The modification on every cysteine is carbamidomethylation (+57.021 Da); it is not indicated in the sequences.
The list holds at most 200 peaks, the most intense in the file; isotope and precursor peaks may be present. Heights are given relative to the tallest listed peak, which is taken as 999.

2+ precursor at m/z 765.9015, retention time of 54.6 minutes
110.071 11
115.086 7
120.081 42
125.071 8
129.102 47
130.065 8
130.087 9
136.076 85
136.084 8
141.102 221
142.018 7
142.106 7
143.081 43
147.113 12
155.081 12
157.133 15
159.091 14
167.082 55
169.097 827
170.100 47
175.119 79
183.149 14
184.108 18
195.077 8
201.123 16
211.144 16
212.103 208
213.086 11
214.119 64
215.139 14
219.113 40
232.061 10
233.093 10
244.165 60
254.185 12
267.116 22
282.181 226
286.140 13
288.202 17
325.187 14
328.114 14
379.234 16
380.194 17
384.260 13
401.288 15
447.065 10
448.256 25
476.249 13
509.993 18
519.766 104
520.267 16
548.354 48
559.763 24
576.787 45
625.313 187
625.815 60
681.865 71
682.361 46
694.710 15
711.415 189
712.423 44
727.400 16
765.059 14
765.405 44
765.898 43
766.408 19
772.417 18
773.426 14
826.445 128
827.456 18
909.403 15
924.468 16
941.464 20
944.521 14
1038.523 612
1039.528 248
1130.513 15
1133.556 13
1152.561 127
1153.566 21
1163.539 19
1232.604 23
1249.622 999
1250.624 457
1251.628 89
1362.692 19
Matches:
1. PALPNPDDYFLLR [confident]
Mods: none
Monoisotopic mass: 1529.7878 Da
Error: +0.4 ppm
Neutral mass: 1529.788 Da
Fragment annotation:
| m/z | ion |
|---|---|
| 120.081 | Imm-F |
| 136.076 | Imm-Y |
| 141.102 | a2 |
| 142.106 | a2 13C |
| 169.097 | b2 |
| 170.100 | b2 13C |
| 175.119 | y1 |
| 183.149 | internal-LP-CO |
| 184.108 | internal-PN-CO |
| 211.144 | internal-LP |
| 212.103 | internal-PN |
| 213.086 | internal-PD |
| 254.185 | a3 |
| 282.181 | b3 |
| 288.202 | y2 |
| 325.187 | internal-LPN |
| 328.114 | internal-PDD |
| 379.234 | b4 |
| 384.260 | y3-NH3 |
| 401.288 | y3 |
| 476.249 | b5-NH3 |
| 519.766 | y8^2+ |
| 520.267 | y8^2+ 13C |
| 548.354 | y4 |
| 576.787 | y9^2+ |
| 625.313 | y10^2+ |
| 625.815 | y10^2+ 13C |
| 711.415 | y5 |
| 712.423 | y5 13C |
| 765.898 | p^2+ |
| 826.445 | y6 |
| 827.456 | y6 13C |
| 941.464 | y7 |
| 1038.523 | y8 |
| 1039.528 | y8 13C |
| 1130.513 | b10 |
| 1152.561 | y9 |
| 1153.566 | y9 13C |
| 1232.604 | y10-NH3 |
| 1249.622 | y10 |
| 1250.624 | y10 13C |
| 1251.628 | y10 13C2 |
| 1362.692 | y11 |

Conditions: Sample source (organism): Homo sapiens. Fragmentation mode: HCD.